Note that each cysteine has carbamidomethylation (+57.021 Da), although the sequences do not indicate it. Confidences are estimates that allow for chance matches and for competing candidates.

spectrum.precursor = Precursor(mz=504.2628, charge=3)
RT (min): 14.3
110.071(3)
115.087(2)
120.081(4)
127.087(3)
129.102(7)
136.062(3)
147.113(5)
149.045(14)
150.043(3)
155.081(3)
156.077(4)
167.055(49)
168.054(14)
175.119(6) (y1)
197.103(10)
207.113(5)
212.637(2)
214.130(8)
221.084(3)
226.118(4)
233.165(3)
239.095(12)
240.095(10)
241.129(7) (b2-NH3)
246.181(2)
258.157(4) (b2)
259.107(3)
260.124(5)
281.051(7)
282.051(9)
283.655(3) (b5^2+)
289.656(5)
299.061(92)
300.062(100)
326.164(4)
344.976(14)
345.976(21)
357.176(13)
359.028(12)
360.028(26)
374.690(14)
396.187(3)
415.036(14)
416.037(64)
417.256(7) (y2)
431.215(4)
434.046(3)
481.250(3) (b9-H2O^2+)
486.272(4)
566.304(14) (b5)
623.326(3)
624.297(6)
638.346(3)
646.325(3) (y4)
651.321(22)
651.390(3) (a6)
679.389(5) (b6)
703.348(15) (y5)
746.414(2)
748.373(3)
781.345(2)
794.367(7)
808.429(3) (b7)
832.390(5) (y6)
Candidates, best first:
1) TRPPNLEGNDK(+114.04)R (90%)
Elemental formula: C61H103N23O22
Calculated mass: 1509.7648 Da
Precursor error: +1.2 ppm
Explained intensity: 11%
Bond coverage: 7 of 11
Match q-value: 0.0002
Protein: Uncharacterized conserved protein (A0A0F7SK20)
Position in protein: 811-822
Organism: Phaffia rhodozyma
Stretches of unproven order: T1-R2, P3-N5, N9-D10

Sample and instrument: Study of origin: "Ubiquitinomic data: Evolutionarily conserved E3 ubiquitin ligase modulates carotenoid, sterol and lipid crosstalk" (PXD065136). The biological material was derived from Phaffia rhodozyma. The study asks how the E3 ubiquitin ligase PTR1 regulates carotenoid, sterol and lipid metabolism in the astaxanthin-producing yeast Xanthophyllomyces dendrorhous. Ubiquitinated peptides from wild-type strain CBS 6938 cells were compared with those from a PTR1-disrupted mutant. The sample: strain: CBS 6938; genotype: wild type; material: cells; time: 12 h culture; extract: K-ε-GG ubiquitin remnant peptide enrichment. For digestion, trypsin was used. Instrument: Q Exactive HF-X; fragmentation: HCD.